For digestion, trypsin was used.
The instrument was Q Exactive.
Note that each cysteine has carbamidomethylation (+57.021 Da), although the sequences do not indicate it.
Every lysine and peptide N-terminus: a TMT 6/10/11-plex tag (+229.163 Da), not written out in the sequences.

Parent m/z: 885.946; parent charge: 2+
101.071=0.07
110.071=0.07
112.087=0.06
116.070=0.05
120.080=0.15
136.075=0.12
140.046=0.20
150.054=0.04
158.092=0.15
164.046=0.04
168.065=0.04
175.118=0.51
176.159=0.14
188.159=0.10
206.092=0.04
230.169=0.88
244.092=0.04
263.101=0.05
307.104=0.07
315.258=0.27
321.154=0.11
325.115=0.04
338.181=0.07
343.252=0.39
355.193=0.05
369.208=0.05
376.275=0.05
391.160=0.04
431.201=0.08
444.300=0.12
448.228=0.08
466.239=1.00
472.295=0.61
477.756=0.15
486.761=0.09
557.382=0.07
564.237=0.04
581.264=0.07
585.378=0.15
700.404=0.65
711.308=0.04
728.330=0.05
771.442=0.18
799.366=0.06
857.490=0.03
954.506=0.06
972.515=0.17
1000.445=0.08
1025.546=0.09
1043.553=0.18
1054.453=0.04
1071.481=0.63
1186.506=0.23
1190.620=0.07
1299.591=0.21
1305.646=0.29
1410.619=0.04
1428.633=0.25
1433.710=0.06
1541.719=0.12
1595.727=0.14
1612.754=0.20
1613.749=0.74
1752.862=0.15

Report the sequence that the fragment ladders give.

The precursor at m/z 885.946, charge 2+, has a neutral mass of 1769.877 Da.

y series, read from the C-terminus, starting from water plus a proton (19.018):
y1 175.118: +156.100 = R
y2 338.181: +163.063 = Y
y3 466.239: +128.058 = Q
y4 581.264: +115.025 = D
y5 728.330: +147.066 = F
y6 799.366: +71.036 = A
y8 1000.445: +201.079 = maybe N + S; order not shown
y9 1071.481: +71.036 = A
y10 1186.506: +115.025 = D
y11 1299.591: +113.085 = L/I
y12 1428.633: +129.042 = E
Remaining mass between the last y ion and MH+: 342.25 = L/I with the terminal +229.16

The b ladder begins at 1.007 (a proton) and is read from the N-terminus:
b1 343.252: +342.245 = L/I with the terminal +229.16
b2 472.295: +129.043 = E
b3 585.378: +113.083 = L/I
b4 700.404: +115.026 = D
b5 771.442: +71.038 = A
b7 972.515: +201.073 = maybe N + S; order not shown
b8 1043.553: +71.038 = A
b9 1190.620: +147.067 = F
b10 1305.646: +115.026 = D
b11 1433.710: +128.064 = Q
Step from the last b ion to MH+ less water: 319.16 = maybe R + Y; order not shown

Reading, N- to C-terminus: LELDA<201.073>AFDQYR (unresolved stretches are given as masses). Leu and Ile weigh the same, so both are written L.

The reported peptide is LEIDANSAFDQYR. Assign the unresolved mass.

The gap of 201.073 is NS, calculated 201.075.
Calculated mass 1769.879 Da; observed 1769.877 Da.

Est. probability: 99%
Marked peaks: y(1) (175.12); y(2) (338.18); y(3) (466.24); y(4) (581.26); y(5) (728.33); y(6) (799.37); y(8) (1000.45); y(9) (1071.48); y(10) (1186.51); y(11) (1299.59); y(12) (1428.63); b(1) (343.25); b(2) (472.30); b(3) (585.38); b(4) (700.40); b(5) (771.44); b(7) (972.52); b(8) (1043.55); b(9) (1190.62); b(10) (1305.65); b(11) (1433.71); y(1)-NH3 (158.09); y(2)-NH3 (321.15); y(3)-H2O (448.23); y(4)-NH3 (564.24); y(5)-NH3 (711.31); y(9)-NH3 (1054.45); y(12)-H2O (1410.62); b(7)-H2O (954.51); b(8)-H2O (1025.55); a(1) (315.26); a(2) (444.30); a(3) (557.38); internal DQ (244.09); internal FD (263.10); internal FDQ (391.16); immonium Q (101.07); immonium R-NH3 (112.09); immonium F (120.08); immonium Y (136.08); cleaved tag (230.17)